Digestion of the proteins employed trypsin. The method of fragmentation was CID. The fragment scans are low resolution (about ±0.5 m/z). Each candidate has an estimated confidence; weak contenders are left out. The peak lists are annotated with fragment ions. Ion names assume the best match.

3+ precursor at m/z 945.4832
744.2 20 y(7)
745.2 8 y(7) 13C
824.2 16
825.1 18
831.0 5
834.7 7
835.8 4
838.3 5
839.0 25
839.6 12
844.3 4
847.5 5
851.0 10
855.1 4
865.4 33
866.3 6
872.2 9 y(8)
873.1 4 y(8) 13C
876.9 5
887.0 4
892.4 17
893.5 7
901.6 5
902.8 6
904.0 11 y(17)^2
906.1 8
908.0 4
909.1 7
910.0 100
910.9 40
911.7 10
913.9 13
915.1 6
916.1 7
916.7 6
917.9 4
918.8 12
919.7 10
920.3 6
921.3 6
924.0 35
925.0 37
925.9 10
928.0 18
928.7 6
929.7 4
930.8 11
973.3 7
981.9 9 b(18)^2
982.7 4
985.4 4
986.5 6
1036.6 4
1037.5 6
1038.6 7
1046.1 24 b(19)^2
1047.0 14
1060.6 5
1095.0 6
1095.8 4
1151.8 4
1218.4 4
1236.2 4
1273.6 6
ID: NRQEGLMISASLLSEGYLQPAGD(cam)LSK
Chance of being right: 0.25
Alternatives: anything else [0.75]